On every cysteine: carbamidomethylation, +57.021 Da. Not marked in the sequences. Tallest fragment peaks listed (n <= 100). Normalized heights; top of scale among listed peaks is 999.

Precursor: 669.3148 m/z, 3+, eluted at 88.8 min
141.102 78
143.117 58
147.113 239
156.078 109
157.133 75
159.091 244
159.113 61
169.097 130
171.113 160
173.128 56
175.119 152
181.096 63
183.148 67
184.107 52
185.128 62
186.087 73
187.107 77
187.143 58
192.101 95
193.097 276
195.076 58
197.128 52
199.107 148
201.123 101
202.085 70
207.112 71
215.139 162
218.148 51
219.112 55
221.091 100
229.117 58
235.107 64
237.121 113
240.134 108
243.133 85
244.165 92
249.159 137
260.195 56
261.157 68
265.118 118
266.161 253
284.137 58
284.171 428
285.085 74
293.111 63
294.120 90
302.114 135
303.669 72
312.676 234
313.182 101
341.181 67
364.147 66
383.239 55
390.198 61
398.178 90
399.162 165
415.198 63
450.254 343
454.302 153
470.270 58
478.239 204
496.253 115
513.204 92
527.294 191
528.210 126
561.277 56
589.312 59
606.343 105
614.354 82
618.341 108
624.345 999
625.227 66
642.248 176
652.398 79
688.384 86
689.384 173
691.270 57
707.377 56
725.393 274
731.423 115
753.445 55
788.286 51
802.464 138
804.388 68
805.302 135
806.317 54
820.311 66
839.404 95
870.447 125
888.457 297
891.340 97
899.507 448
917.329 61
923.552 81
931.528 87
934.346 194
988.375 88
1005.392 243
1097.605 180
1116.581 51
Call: NPWDEYEAIYTPGSVHK, probability 0.99
Modified residues: none; Formula: C92H128N22O29; Mass error: +0.4 ppm; Matched intensity: 46%; Cleavages seen: 14 of 16; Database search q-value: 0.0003; Neutral mass: 2004.923 Da; Order not fixed by the main ion series: N1-W3
Peak annotations: {"y1": 147.113, "immonium W": 159.091, "a2": 184.107, "b2-NH3": 195.076, "y2-H2O": 266.161, "y2": 284.171, "y6-H2O++": 303.669, "y6++": 312.676, "int(PGSV)": 341.181, "int(YEA)": 364.147, "y3": 383.239, "b3": 398.178, "int(PWD)": 399.162, "y4": 470.270, "int(PGSVH)": 478.239, "b4": 513.204, "y5": 527.294, "int(PWDE)": 528.210, "y6-H2O": 606.343, "y6": 624.345, "b5-NH3": 625.227, "b5": 642.248, "int(PWDEY)": 691.270, "y7-H2O": 707.377, "y7": 725.393, "b6-NH3": 788.286, "b6": 805.302, "int(PWDEYE)": 820.311, "y8-H2O": 870.447, "y8": 888.457, "b7-NH3": 917.329, "b7": 934.346, "b8-NH3": 988.375, "b8": 1005.392}

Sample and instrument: Conditions of this sample: organism: human gut metagenome; material: feces. Proteins were proteolysed with trypsin. Tandem mass spectra were obtained on Q Exactive HF.